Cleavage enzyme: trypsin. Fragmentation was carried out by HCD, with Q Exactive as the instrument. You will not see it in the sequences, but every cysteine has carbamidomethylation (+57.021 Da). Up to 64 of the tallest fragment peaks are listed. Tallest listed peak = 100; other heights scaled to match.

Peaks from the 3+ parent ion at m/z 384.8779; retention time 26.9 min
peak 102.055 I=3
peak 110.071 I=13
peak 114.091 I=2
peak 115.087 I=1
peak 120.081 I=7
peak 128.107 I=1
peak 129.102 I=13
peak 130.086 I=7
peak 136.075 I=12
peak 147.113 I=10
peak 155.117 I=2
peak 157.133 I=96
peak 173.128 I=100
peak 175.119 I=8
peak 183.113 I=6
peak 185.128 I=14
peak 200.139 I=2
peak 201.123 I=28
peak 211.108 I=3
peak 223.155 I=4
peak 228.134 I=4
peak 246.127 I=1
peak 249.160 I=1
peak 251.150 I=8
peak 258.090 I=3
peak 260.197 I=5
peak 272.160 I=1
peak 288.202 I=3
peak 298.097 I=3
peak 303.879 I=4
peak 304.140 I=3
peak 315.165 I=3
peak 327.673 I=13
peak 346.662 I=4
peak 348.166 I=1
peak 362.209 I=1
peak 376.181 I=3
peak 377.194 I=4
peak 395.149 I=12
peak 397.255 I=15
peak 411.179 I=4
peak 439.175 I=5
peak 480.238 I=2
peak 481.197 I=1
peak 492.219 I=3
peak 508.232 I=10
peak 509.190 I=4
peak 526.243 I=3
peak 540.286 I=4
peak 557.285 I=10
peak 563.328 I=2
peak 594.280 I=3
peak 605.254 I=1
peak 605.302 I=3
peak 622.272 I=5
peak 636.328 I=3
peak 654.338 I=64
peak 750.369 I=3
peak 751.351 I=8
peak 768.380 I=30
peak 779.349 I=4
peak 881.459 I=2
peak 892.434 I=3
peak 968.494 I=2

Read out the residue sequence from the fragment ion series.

With m/z 384.8779 and charge 3+, the precursor has a neutral mass of 1151.612 Da.

We read the y series from the C-terminus, starting from water plus a proton (19.018):
y1 147.113: +128.095 = K
y2 260.197: +113.084 = L/I
y3 397.255: +137.058 = H
y4 557.285: +160.030 = C(+57.02)
y5 654.338: +97.053 = P
y6 768.380: +114.042 = N
y7 881.459: +113.079 = L/I
y8 968.494: +87.035 = S
From: last y ion; to: whole peptide (MH+); difference: 184.13 = a gap (could be A + L/I, in either order)

b series (read from the N-terminus; start 1.007, a proton):
b2 185.128: +184.121 = a gap (could be A + L/I, in either order)
b3 272.160: +87.032 = S

Sequence with mass gaps: {184.121}SLNPCHLK. L stands for leucine or isoleucine, which have the same mass.

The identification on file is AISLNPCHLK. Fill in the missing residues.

184.121: AI, 184.121 by calculation
Calculated mass 1151.612 Da; observed 1151.612 Da.

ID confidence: 99%
Annotation:
ion	m/z
imm. H	110.071
y1-H2O	129.102
y1-NH3	130.086
y1	147.113
a2	157.133
internal IS-CO	173.128
internal IS-H2O	183.113
b2	185.128
internal LN-CO	200.139
internal IS	201.123
internal HL-CO	223.155
internal LN	228.134
internal HL	251.150
internal PC	258.090
y2	260.197
b3	272.160
internal CH	298.097
internal SLN	315.165
y5++	327.673
y6-NH3++	376.181
internal PCH	395.149
y3	397.255
internal CHL	411.179
internal PCHL	508.232
internal NPCH	509.190
y4	557.285
y5	654.338
y6-NH3	751.351
y6	768.380
y7	881.459
y8	968.494